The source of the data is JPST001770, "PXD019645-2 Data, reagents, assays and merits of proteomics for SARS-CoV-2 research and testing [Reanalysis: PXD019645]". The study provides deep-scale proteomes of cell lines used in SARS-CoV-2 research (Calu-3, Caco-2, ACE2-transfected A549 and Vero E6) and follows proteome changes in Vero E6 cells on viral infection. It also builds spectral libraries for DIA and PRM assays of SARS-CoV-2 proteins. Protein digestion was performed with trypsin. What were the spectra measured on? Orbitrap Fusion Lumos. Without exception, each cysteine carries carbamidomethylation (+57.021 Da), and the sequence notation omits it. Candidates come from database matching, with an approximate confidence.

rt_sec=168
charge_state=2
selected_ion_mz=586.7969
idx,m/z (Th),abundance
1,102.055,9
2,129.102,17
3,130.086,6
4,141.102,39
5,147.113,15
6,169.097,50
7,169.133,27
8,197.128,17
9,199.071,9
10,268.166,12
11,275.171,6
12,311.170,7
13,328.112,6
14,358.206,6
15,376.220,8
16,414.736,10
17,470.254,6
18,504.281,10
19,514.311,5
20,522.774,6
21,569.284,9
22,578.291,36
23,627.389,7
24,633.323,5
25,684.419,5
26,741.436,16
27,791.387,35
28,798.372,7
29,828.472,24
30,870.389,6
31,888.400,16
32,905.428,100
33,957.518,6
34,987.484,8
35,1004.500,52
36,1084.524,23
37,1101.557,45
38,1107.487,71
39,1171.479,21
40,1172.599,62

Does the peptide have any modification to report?
Nope.

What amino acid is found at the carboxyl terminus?
K (lysine).

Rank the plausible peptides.
APVNGTEQTQK - firm, 99%

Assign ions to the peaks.
147.113 y1
275.171 y2
376.220 y3
504.281 y4
633.323 y5
791.387 y7
905.428 y8
1004.500 y9
1101.557 y10
169.097 b2
268.166 b3
129.102 y1-18
130.086 y1-17
358.206 y3-18
888.400 y8-17
987.484 y9-17
1084.524 y10-17
141.102 a2
578.291 precursor-17^2
169.133 internal PV-28
197.128 internal PV
311.170 internal PVN
102.055 imm E

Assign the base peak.
The ion at m/z 905.428 is y8, corresponding to the last 8 residues (NGTEQTQK), charge 1+.

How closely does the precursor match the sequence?
m/z calculated: 586.7989. Resulting error: -3.5 ppm.